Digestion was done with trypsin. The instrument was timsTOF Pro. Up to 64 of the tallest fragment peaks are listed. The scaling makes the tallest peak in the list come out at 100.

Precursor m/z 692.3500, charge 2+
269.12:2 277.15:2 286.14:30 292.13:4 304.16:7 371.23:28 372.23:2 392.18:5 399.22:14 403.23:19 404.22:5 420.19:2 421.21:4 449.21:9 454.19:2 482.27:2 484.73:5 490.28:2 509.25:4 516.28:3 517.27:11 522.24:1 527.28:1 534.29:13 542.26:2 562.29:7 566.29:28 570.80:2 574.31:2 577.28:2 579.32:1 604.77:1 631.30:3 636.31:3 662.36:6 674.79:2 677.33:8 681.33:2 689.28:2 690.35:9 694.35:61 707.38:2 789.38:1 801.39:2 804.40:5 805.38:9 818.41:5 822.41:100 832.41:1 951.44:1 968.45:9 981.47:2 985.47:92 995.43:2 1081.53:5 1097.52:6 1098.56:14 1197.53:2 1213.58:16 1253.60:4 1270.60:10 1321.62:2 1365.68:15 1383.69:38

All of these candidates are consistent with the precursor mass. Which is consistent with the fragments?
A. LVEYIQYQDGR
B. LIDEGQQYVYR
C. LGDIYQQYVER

Choice C (LGDIYQQYVER). Ion matches (b and y): 1 for A, 1 for B and 15 for C.

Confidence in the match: 99%
Peaks accounted for:
822.41 → y6
985.47 → y7
694.35 → y5
1383.69 → prec
286.14 → b3
566.29 → y4
371.23 → a4
403.23 → y3
1213.58 → y9
399.22 → b4
1098.56 → y8
534.29 → a5
1270.60 → y10
690.35 → b6
805.38 → y6-NH3
968.45 → y7-NH3
677.33 → y5-NH3
304.16 → y2
562.29 → b5
392.18 → int DIY
804.40 → y6-H2O
1081.53 → y8-NH3
484.73 → y7-NH3²⁺
818.41 → b7
292.13 → int YQ
420.19 → int YQQ
981.47 → b8
277.15 → int IY